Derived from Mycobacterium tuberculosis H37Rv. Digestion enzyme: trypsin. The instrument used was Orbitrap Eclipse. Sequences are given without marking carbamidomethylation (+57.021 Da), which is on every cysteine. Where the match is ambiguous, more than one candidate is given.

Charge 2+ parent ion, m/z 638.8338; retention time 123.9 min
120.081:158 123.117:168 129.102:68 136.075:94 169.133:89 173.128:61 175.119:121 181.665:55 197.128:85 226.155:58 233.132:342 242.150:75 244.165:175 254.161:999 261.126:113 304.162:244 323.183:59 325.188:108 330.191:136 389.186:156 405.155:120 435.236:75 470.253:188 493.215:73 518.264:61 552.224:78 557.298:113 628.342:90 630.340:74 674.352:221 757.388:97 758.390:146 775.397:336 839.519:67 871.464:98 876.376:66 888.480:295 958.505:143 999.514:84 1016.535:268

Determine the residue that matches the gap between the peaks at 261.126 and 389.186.
The distance between the peaks is 128.060, which fits the residue mass of glutamine (Q), 128.059.

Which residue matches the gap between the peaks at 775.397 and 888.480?
The distance between the peaks is 113.083, which fits the residue mass of leucine or isoleucine (L/I), 113.084.

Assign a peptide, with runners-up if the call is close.
M[Oxidation]LQLTGVVDER
Confidence: very high

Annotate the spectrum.
175.119 -> y1, 304.162 -> y2, 518.264 -> y4, 674.352 -> y6, 775.397 -> y7, 888.480 -> y8, 1016.535 -> y9, 261.126 -> b2, 389.186 -> b3, 757.388 -> y7-18, 871.464 -> y8-17, 999.514 -> y9-17, 197.128 -> b2-64, 325.188 -> b3-64, 233.132 -> a2, 242.150 -> int LQ

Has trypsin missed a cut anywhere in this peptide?
It has none.

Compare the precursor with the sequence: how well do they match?
The error is +2.9 ppm relative to the theoretical m/z of 638.8319.

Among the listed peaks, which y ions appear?
y1, y2, y4, y6, y7, y8 and y9.

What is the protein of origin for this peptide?
Elongation factor 4 (lepA, P9WK97), residues 72 to 82.